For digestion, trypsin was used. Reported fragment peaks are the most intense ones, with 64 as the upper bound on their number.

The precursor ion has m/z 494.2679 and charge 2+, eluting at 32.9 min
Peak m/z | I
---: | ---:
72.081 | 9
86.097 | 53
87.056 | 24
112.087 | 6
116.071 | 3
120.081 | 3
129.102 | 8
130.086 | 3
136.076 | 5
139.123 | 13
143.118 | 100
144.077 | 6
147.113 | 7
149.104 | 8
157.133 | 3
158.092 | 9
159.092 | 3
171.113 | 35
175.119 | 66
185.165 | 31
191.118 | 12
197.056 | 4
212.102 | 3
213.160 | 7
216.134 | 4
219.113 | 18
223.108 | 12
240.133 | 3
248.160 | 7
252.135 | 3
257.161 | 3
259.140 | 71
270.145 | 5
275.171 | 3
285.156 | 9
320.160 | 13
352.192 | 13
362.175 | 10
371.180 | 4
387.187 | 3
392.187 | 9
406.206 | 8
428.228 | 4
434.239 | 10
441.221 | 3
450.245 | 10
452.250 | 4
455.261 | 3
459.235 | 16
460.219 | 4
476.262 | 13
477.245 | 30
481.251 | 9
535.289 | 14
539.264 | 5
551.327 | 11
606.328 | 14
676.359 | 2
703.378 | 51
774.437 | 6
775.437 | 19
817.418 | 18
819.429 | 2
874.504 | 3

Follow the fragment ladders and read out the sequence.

Precursor m/z 494.2679, charge 2+, neutral mass 986.521 Da.

y fragments, read from the C-terminus, starting with one water and one proton (19.018):
y1 147.113: +128.095 = K
y2 248.160: +101.047 = T
y3 434.239: +186.079 = W
y4 535.289: +101.050 = T
y5 606.328: +71.039 = A
y6 703.378: +97.050 = P
y7 817.418: +114.040 = N
MH+ minus the last y ion: 170.11 = tentatively A + V, or G + L/I, order unknown

Reading from the N-terminal end, the b series starts at a proton (1.007):
b2 171.113: +170.106 = tentatively A + V, or G + L/I, order unknown
b3 285.156: +114.043 = N

Putting the steps together: [170.106 Da]NPATWTK. This is not a full sequence.

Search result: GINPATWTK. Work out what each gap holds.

170.106 Da is GI, whose residues add up to 170.106.
Total: 986.519 Da calculated, 986.521 Da from the precursor.

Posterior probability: 99%
Fragment ions: 86.097: immonium L/I, 87.056: immonium N, 129.102: y(1)-H2O, 130.086: y(1)-NH3, 143.118: a(2), 147.113: y(1), 159.092: immonium W, 171.113: b(2), 212.102: int. NP, 248.160: y(2), 252.135: int. PAT-H2O, 257.161: a(3), 259.140: y(4)-H2O++, 270.145: int. PAT, 285.156: b(3), 352.192: y(6)++, 434.239: y(3), 460.219: int. ATWT, 535.289: y(4), 606.328: y(5), 703.378: y(6), 817.418: y(7)